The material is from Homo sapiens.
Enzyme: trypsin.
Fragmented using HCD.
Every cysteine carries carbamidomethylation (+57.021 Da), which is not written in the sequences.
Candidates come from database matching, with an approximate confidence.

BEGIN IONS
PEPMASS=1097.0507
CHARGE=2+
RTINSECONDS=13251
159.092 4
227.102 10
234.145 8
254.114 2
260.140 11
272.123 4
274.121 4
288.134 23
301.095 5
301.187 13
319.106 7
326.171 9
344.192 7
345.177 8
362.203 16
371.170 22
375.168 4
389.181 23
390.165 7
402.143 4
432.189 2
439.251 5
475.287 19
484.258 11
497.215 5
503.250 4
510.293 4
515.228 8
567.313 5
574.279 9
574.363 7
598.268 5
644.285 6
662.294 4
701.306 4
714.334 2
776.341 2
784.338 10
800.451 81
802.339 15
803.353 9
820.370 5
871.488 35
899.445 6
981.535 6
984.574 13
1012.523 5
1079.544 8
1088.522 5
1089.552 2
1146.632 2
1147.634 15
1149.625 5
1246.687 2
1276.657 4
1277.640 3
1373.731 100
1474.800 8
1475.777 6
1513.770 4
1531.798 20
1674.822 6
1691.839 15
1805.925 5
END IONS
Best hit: TWTLCGTPEYLAPEVIQSK, 99%
Modified residues: only the fixed ones | Elemental formula: C99H153N23O31S | Theoretical neutral mass: 2192.0824 Da | Error: +2.0 ppm | Backbone bonds with an ion: 12 of 18 | Precursor neutral mass: 2192.087 Da
Ion assignments:
1373.731: y12
800.451: y7
871.488: y8
389.181: b3
288.134: b2
371.170: b3-H2O
1531.798: y14
475.287: y4
362.203: y3
1691.839: y15
1147.634: y10
984.574: y9
484.258: b4-H2O
260.140: a2
227.102: int. PE
326.171: int. PEV
234.145: y2
345.177: y3-NH3
390.165: int. PEY
319.106: int. CGT
344.192: y3-H2O
644.285: b5-H2O
301.095: int. CGT-H2O
567.313: int. PEVIQ
820.370: b7
274.121: int. LC
662.294: b5
375.168: int. TLC
701.306: b6-H2O
159.092: W immonium
503.250: int. PEYL
432.189: int. TLCG